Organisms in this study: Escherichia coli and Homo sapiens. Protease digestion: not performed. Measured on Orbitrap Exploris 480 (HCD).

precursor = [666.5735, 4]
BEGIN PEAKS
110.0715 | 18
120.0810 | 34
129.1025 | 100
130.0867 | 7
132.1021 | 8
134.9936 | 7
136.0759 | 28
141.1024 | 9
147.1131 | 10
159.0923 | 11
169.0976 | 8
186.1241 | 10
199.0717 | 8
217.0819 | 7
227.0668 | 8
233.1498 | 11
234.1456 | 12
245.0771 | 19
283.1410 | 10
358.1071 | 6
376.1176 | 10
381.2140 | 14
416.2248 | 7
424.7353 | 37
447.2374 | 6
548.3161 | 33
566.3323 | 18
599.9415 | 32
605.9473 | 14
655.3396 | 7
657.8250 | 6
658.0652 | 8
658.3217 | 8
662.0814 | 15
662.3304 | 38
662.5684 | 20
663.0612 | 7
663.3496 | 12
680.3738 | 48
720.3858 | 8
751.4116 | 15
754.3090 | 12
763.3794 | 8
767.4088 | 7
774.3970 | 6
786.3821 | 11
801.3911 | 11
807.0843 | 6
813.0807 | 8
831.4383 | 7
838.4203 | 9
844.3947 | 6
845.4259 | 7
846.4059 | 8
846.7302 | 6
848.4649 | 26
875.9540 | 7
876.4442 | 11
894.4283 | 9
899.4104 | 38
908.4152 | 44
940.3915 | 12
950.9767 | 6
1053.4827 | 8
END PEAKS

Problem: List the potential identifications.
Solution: EDMMKKLWGDRYFDPANGKFSK
Chance of being right: 99%
Could also be: none close

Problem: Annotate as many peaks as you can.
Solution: 147.1131 y1 +K | 234.1456 y2 +S | 381.2140 y3 +F | 566.3323 y5 +GK | 680.3738 y6 +N | 751.4116 y7 +A | 848.4649 y8 +P | 424.7353 y8++ | 801.3911 y14++ | 894.4283 y15++ +W | 950.9767 y16++ +L | 807.0843 y20+++ | 845.4259 y21+++ +D | 245.0771 b2 +ED | 376.1176 b3 +M | 908.4152 b14++ | 605.9473 b14+++ | 129.1025 y1-H2O | 130.0867 y1-NH3 | 548.3161 y5-H2O | 663.3496 y6-NH3 | 831.4383 y8-NH3 | 416.2248 y8-NH3++ | 227.0668 b2-H2O | 358.1071 b3-H2O | 899.4104 b14-H2O++ | 217.0819 a2 | 141.1024 PA-CO internal | 169.0976 PA internal | 186.1241 GK internal | 283.1410 PAN internal | 447.2374 NGKF internal | 120.0810 immonium F | 136.0759 immonium Y | 159.0923 immonium W

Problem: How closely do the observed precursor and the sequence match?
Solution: Calculation gives m/z 666.5741, hence an error of -0.9 ppm.

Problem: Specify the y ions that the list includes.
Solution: y1, y2, y3, y5, y6, y7, y8, y14, y15, y16, y20 and y21.

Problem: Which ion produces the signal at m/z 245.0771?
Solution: The peak at m/z 245.0771 comes from b2, that is, the first 2 residues (ED), charge 1+.

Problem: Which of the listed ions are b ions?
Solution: b2, b3 and b14.